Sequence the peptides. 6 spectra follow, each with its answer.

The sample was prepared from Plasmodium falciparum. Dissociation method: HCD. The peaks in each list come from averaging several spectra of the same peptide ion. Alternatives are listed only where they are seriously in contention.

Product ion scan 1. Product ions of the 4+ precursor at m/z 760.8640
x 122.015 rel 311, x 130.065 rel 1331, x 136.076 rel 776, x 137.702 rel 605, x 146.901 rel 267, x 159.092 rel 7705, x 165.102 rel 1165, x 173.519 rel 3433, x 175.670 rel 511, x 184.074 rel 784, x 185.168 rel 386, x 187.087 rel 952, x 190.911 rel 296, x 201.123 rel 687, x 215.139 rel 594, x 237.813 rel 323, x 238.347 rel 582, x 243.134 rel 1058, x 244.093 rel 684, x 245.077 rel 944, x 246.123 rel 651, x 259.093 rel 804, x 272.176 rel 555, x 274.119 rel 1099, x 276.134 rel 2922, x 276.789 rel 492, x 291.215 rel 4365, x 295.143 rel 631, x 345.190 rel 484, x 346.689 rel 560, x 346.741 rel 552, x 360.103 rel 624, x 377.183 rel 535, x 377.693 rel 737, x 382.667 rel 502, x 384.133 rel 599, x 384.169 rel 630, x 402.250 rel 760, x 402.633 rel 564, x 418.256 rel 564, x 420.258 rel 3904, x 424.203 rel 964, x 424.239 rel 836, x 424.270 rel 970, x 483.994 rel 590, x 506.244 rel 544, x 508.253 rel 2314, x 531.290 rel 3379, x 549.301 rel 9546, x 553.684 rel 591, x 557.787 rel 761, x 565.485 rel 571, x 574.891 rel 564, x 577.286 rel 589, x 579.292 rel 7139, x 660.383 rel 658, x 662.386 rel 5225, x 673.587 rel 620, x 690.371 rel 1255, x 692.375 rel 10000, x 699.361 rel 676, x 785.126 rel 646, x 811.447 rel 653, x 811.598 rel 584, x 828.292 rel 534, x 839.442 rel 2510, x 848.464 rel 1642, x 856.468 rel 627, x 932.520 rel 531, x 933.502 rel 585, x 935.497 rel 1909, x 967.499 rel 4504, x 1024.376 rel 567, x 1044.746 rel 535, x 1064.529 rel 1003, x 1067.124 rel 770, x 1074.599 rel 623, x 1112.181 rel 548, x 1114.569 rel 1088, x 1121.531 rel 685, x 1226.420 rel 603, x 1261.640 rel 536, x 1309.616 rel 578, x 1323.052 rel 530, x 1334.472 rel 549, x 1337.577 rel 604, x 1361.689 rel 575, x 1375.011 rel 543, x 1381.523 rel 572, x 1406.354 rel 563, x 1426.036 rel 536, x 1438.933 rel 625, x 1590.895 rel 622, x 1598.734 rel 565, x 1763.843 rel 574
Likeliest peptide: [+144.1021]-EAYALFQFFQDLDDEESWIEEK[+144.1021]
Certainty: 0.99
Runners-up: -
Theoretical neutral mass: 3039.4269 Da
Identified fragments:
136.076,Imm-Y
159.092,Imm-W
215.139,internal-IE-CO
243.134,internal-IE
244.093,internal-QD
245.077,internal-DE
246.123,internal-SW-CO
259.093,internal-EE
274.119,internal-SW
276.134,internal-FQ
291.215,y1
295.143,internal-FF
345.190,b2
360.103,internal-DDE
402.250,y2-H2O
420.258,y2
508.253,b3
531.290,y3-H2O
549.301,y3
579.292,b4
662.386,y4
692.375,b5
811.447,a6
839.442,b6
848.464,y5
935.497,y6
967.499,b7
1064.529,y7
1114.569,b8
1261.640,b9

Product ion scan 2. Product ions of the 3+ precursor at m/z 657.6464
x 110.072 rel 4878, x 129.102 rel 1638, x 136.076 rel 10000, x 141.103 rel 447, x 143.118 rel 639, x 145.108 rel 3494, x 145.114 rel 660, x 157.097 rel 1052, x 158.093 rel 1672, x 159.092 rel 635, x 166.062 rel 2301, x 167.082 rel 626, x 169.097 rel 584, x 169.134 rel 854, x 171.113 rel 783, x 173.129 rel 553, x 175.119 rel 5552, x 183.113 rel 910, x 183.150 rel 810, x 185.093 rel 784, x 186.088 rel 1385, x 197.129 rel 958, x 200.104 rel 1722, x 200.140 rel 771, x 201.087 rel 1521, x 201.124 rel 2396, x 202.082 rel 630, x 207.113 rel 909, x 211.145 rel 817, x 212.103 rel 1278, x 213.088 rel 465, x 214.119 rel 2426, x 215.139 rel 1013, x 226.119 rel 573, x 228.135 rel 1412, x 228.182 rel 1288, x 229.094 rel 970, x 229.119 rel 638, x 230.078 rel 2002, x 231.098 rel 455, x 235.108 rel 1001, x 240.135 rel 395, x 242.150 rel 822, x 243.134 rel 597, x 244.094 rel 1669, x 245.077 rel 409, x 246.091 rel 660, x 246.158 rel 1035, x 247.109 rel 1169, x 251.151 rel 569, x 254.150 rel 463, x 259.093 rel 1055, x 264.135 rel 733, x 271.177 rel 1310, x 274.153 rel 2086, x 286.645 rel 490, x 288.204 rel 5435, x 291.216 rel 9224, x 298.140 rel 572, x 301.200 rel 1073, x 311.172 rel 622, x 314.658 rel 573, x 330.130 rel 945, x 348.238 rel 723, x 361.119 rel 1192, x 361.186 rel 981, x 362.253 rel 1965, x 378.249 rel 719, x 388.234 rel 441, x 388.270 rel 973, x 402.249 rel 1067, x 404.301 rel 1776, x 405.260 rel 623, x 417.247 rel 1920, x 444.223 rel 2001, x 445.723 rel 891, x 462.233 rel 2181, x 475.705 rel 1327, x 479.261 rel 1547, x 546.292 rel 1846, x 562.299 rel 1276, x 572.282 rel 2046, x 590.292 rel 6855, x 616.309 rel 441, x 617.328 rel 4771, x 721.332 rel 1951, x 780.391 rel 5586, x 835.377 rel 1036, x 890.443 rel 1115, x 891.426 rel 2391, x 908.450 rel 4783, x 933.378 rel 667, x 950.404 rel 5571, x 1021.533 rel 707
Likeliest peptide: [+144.1021]-ESTQMNDIQYAEELR
Certainty: 0.99
Runners-up: -
Theoretical neutral mass: 1969.9173 Da
Identified fragments:
136.076,Imm-Y
145.108,tag ion
158.093,y1-NH3
175.119,y1
201.087,internal-AE
201.124,internal-DI-CO
202.082,internal-ND-CO
207.113,internal-YA-CO
215.139,internal-EL-CO
229.119,internal-DI
230.078,internal-ND
231.098,internal-EE-CO
235.108,internal-YA
242.150,internal-IQ
243.134,internal-EL
246.091,internal-MN
246.158,a1
259.093,internal-EE
271.177,y2-NH3
274.153,b1
288.204,y2
330.130,internal-AEE
361.119,internal-MND
361.186,b2
417.247,y3
444.223,b3-H2O
445.723,y7-H2O++
462.233,b3
546.292,y4
562.299,a4
572.282,b4-H2O
590.292,b4
617.328,y5
721.332,b5
780.391,y6
835.377,b6
890.443,y7-H2O
891.426,y7-NH3
908.450,y7
933.378,b7-NH3
950.404,b7
1021.533,y8

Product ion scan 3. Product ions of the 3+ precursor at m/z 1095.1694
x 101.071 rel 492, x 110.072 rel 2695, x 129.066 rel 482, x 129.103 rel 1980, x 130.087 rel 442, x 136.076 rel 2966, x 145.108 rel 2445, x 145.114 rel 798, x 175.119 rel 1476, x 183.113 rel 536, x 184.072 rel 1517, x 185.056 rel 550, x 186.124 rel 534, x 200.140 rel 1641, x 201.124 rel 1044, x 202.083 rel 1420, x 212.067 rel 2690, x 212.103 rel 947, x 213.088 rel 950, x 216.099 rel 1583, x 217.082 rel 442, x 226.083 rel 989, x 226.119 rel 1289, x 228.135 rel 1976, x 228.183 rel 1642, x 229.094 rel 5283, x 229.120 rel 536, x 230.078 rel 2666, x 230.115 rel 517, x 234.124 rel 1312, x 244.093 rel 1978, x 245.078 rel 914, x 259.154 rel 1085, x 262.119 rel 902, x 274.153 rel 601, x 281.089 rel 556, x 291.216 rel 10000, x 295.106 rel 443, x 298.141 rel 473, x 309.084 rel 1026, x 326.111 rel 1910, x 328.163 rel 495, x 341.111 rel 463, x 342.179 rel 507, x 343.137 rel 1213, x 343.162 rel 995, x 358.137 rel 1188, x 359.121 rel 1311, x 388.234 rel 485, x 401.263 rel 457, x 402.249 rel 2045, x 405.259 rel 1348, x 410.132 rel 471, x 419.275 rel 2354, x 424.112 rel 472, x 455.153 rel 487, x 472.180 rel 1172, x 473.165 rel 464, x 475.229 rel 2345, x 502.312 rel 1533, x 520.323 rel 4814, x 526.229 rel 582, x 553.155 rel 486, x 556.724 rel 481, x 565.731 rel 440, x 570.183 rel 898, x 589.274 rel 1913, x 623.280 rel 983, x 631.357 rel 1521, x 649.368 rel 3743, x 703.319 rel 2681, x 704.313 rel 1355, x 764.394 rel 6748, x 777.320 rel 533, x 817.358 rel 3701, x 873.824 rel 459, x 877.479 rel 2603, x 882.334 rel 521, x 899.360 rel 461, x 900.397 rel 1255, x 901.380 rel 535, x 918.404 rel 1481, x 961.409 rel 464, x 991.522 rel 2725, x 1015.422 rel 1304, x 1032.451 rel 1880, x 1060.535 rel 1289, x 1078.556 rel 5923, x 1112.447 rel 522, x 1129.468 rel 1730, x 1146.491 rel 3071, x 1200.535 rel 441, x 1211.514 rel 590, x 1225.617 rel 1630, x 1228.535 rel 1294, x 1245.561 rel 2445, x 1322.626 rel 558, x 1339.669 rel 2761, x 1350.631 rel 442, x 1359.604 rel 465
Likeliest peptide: [+144.1021]-ESNNNNTNNVNNNEDINFSNIDETQK[+144.1021]
Certainty: 0.99
Runners-up: -
Theoretical neutral mass: 3282.4865 Da
Identified fragments:
101.071,Imm-Q
145.108,tag ion
184.072,internal-SN-H2O
200.140,internal-IN-CO
201.124,internal-DI-CO
202.083,internal-SN
212.103,internal-TQ-H2O
216.099,internal-NT
217.082,internal-ED-CO
226.083,internal-NE-H2O
228.135,internal-IN
229.094,internal-NN
229.120,internal-DI
230.115,internal-TQ
234.124,internal-NF-CO
244.093,internal-NE
245.078,internal-ED
262.119,internal-NF
274.153,b1
291.216,y1
328.163,internal-NNV
341.111,internal-NED-H2O
343.137,internal-NNN
343.162,internal-DIN
358.137,internal-NNE
359.121,internal-NED
401.263,y2-H2O
402.249,y2-NH3
419.275,y2
472.180,internal-NNNE
473.165,internal-NNED
475.229,b3
502.312,y3-H2O
520.323,y3
589.274,b4
631.357,y4-H2O
649.368,y4
703.319,b5
704.313,b5 isotope
764.394,y5
817.358,b6
877.479,y6
900.397,b7-H2O
901.380,b7-NH3
918.404,b7
991.522,y7
1015.422,b8-NH3
1032.451,b8
1060.535,y8-H2O
1078.556,y8
1129.468,b9-NH3
1146.491,b9
1225.617,y9
1228.535,b10-NH3
1245.561,b10
1322.626,y10-NH3
1339.669,y10
1359.604,b11

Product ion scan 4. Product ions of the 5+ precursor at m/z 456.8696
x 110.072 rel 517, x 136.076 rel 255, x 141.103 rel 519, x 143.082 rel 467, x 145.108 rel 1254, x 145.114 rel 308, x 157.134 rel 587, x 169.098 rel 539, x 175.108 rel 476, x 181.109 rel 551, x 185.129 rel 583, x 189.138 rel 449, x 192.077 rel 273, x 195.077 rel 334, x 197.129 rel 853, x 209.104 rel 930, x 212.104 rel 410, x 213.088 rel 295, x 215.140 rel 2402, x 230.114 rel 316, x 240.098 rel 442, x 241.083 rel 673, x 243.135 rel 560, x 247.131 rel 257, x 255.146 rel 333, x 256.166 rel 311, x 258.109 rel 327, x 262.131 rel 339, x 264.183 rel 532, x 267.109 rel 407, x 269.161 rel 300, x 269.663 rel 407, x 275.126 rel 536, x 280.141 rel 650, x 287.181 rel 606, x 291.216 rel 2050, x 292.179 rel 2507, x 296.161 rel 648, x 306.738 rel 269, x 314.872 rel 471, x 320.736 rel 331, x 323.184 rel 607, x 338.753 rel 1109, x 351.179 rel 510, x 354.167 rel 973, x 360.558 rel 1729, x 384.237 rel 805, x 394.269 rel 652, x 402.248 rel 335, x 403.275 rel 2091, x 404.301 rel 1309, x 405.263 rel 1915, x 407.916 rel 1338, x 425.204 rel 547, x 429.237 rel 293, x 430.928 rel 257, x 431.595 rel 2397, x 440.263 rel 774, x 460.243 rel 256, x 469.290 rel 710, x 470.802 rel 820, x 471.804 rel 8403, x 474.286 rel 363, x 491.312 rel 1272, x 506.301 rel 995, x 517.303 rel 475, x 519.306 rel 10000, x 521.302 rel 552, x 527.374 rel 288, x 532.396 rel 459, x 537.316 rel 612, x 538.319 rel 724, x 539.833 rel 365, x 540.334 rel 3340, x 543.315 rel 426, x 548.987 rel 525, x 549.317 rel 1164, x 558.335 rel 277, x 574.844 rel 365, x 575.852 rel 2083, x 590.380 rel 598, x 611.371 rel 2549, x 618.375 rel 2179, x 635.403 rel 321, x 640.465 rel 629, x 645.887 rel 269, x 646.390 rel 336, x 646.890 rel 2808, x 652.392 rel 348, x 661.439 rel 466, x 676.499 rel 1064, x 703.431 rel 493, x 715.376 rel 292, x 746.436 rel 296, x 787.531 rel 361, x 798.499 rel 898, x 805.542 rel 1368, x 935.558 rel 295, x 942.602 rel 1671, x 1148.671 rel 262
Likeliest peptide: [+144.1021]-FLNVQELAAAHHEK[+144.1021]LK[+144.1021]
Certainty: 0.99
Runners-up: -
Theoretical neutral mass: 2279.3116 Da
Identified fragments:
110.072,Imm-H
143.082,internal-AA
145.108,tag ion
157.134,internal-LA-CO
181.109,internal-AH-CO
185.129,internal-LA
209.104,internal-AH
215.140,internal-EL-CO
230.114,internal-QE-CO
240.098,internal-QE-H2O
243.135,internal-EL
247.131,internal-HH-CO
256.166,internal-LAA
258.109,internal-QE
264.183,a1
267.109,internal-HE
275.126,internal-HH
280.141,internal-AAH
291.216,y1
292.179,b1
314.872,y5+++
338.753,y3++
351.179,internal-AAAH
360.558,y6+++
384.237,y7+++
394.269,y4-H2O++
402.248,internal-EK[+144.1021]
403.275,y4++
404.301,y2
405.263,b2
407.916,y8+++
431.595,y9+++
469.290,y10+++
471.804,y5++
491.312,a3
519.306,b3
540.334,y6++
575.852,y7++
590.380,a4
611.371,y8++
618.375,b4
646.890,y9++
652.392,internal-HEK[+144.1021]L
676.499,y3
703.431,y10++
746.436,b5
787.531,y4-H2O
805.542,y4
942.602,y5

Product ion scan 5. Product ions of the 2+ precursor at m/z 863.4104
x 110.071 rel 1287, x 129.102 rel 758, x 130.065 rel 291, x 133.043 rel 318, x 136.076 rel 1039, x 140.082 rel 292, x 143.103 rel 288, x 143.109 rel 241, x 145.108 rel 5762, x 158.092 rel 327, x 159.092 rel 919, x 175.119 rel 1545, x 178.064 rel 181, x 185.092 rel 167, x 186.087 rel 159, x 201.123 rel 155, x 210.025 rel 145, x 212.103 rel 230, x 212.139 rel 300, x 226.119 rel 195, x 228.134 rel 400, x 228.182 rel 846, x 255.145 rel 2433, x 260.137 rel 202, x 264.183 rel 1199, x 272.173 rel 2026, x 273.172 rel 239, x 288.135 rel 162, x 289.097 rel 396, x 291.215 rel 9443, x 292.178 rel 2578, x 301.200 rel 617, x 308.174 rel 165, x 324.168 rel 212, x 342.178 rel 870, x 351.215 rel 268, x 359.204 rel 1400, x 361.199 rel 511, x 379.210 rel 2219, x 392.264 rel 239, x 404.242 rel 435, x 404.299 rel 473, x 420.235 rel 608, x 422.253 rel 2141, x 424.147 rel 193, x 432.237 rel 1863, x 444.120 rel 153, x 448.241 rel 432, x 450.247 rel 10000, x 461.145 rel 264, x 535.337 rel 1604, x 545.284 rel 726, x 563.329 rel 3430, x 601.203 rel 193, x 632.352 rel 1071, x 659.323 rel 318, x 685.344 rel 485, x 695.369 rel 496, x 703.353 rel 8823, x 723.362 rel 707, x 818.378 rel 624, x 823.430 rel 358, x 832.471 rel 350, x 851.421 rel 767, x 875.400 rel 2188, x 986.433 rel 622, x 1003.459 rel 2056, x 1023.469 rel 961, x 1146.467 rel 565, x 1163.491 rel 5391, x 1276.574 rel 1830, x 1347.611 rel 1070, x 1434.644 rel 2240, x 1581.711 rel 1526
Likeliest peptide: [+144.1021]-FSAIC[+57.0215]QGDGTWSPR
Certainty: 0.99
Runners-up: -
Theoretical neutral mass: 1724.8062 Da
Identified fragments:
133.043,Imm-C(cam)
145.108,tag ion
158.092,y1-NH3
159.092,Imm-W
175.119,y1
185.092,internal-SP
186.087,internal-QG
255.145,y2-NH3
260.137,internal-TW-CO
264.183,a1
272.173,y2
273.172,y2 isotope
288.135,internal-TW
289.097,internal-C[+57.0215]Q
292.178,b1
342.178,y3-NH3
351.215,a2
359.204,y3
361.199,b2-H2O
379.210,b2
422.253,a3
432.237,b3-H2O
450.247,b3
461.145,internal-C[+57.0215]QGD
535.337,a4
545.284,y4
563.329,b4
685.344,y6-H2O
695.369,a5
703.353,y6
723.362,b5
818.378,y7
823.430,a6
851.421,b6
875.400,y8
986.433,y9-NH3
1003.459,y9
1023.469,b8
1146.467,y10-NH3
1163.491,y10
1276.574,y11
1347.611,y12
1434.644,y13

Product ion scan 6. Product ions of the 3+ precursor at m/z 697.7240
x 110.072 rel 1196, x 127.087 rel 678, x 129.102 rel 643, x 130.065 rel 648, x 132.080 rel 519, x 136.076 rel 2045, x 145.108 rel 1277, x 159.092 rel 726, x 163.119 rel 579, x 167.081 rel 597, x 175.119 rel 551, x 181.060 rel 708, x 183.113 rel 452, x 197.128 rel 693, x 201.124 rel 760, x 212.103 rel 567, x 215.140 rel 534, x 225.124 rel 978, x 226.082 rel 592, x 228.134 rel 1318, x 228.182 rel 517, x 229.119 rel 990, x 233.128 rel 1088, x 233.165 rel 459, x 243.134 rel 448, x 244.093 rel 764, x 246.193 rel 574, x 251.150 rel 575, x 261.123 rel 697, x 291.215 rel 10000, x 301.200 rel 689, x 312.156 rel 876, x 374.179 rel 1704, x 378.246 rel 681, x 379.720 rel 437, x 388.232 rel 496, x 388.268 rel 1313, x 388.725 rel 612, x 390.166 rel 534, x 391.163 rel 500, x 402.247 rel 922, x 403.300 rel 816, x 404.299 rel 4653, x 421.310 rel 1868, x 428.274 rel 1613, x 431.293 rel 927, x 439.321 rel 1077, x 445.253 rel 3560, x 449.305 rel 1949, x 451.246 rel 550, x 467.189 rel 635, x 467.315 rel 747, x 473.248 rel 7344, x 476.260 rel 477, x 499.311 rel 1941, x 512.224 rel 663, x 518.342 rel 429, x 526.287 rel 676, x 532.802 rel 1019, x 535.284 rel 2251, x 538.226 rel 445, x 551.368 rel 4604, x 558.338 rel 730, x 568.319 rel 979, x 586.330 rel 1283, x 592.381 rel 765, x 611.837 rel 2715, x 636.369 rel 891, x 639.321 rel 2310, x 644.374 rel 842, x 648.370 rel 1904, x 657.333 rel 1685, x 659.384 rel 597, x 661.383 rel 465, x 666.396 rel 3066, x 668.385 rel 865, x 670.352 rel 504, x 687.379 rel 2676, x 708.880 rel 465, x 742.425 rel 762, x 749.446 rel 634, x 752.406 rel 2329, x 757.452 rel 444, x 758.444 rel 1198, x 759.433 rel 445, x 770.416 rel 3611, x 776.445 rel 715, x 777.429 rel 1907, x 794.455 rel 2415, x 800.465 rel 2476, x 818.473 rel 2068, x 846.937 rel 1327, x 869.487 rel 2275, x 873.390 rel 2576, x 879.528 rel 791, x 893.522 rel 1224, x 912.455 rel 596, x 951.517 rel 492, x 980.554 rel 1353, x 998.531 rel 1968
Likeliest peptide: [+144.1021]-DNVPSLVELSVQDFIK[+144.1021]
Certainty: 0.99
Runners-up: -
Theoretical neutral mass: 2090.1503 Da
Identified fragments:
145.108,tag ion
183.113,internal-SL-H2O
197.128,internal-VP
201.124,internal-SL
215.140,internal-EL-CO
225.124,internal-EL-H2O
228.134,internal-VQ
229.119,internal-VE
243.134,internal-EL
244.093,internal-QD
291.215,y1
374.179,b2
388.725,y5-H2O++
391.163,internal-QDF
404.299,y2
445.253,a3
473.248,b3
526.287,internal-PSLVE
551.368,y3
639.321,b5-H2O
657.333,b5
661.383,y10++
666.396,y4
742.425,a6
752.406,b6-H2O
770.416,b6
776.445,y5-H2O
777.429,y5-NH3
794.455,y5
869.487,b7
893.522,y6
980.554,y7
998.531,b8